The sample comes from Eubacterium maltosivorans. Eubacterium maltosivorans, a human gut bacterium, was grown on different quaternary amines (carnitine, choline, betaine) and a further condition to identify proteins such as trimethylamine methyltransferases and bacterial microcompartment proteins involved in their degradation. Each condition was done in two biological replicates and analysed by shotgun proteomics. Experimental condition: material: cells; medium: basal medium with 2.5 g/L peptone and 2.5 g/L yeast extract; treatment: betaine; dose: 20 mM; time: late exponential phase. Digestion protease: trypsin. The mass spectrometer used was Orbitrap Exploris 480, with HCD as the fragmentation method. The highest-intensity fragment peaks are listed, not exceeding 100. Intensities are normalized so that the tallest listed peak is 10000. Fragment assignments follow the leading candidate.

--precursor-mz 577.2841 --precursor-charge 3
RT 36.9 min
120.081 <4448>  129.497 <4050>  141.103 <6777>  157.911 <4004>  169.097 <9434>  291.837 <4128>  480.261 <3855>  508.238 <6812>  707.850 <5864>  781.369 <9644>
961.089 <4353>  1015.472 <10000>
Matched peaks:
480.261  y4
781.369  y6 +WD
1015.472  y8 +PH
508.238  y8²⁺
707.850  y13²⁺
169.097  b2 +PA
141.103  a2
120.081  imm. F
Match: PAFTGLGAPHWDAYAR 90%
Mods: none
Formula: C81H112N22O21
Precursor mass error: -3.9 ppm
Cleavages seen: 5 of 15
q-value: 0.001
Protein match: Glycerol kinase (glpK, A0A4P9C9B7)
Position in protein: 344-359
Neutral mass: 1728.830 Da
Termini: one end was not made by the enzyme